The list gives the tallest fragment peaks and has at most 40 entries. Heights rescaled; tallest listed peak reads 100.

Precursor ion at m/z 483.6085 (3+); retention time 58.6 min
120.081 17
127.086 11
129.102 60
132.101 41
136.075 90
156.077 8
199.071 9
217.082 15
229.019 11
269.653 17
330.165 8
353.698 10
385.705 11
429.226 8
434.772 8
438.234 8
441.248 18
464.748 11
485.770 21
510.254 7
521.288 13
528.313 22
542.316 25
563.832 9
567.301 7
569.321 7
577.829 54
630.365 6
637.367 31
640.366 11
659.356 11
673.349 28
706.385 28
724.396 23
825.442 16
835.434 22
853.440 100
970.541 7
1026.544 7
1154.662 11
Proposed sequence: KKEERADLIAYL
Estimated confidence: very high
PTMs: none | Molecular formula: C65H109N17O20 | Monoisotopic mass: 1447.8035 Da | Explained intensity: 41% | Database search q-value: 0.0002 | Protein: Cytochrome c (CYCS, P99999) | Position in protein: 88-99 | Order not fixed by the main ion series: E3-D7
Peak annotations:
129.102	b2++
132.101	y1
136.075	immonium Y
429.226	b7++
485.770	b8++
542.316	b9++
569.321	b10-NH3++
577.829	b10++
659.356	b11++
970.541	b8
1154.662	b10

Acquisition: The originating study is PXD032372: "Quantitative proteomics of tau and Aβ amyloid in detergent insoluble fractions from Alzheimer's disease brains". Sample species: Homo sapiens. Conditions of this sample: material: frontal cortex; clinical group: Alzheimer's disease. Digested with Lys-N. Instrument used: Orbitrap Eclipse. Fragmentation used: HCD.